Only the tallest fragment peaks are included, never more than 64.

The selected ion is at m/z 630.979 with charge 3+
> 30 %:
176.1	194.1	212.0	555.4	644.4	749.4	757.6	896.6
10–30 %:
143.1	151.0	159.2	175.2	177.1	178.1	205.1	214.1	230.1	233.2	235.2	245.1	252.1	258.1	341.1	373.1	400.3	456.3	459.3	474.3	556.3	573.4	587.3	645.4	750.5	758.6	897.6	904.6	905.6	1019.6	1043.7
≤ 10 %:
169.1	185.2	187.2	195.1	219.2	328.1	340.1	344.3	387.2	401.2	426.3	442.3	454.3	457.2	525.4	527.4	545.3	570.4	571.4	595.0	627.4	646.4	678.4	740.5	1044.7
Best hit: [+57.0215]-AEDTVAVEDFLGQNGLR
Confidence: 0.70
Competing matches: none in contention
Measured neutral mass: 1889.915 Da
Fragment assignments:
| m/z | ion |
|---|---|
| 175.2 | y1 |
| 230.1 | a2 or y4++ |
| 258.1 | b2 |
| 373.1 | b3 |
| 442.3 | y4-NH3 |
| 456.3 | b4-H2O |
| 457.2 | b4-H2O iso1 |
| 459.3 | y4 |
| 474.3 | b4 |
| 555.4 | b5-H2O |
| 556.3 | b5-H2O iso1 |
| 570.4 | y5-NH3 |
| 573.4 | b5 |
| 587.3 | y5 |
| 627.4 | y6-NH3 or b6-NH3 |
| 644.4 | y6 |
| 645.4 | y6 iso1 |
| 757.6 | y7 |
| 758.6 | y7 iso1 |
| 904.6 | y8 |
| 1019.6 | y9 |

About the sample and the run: Proteins were subjected to digestion with trypsin. Note that fragmentation was by HCD. Expect fragment mass errors of up to 0.5 m/z.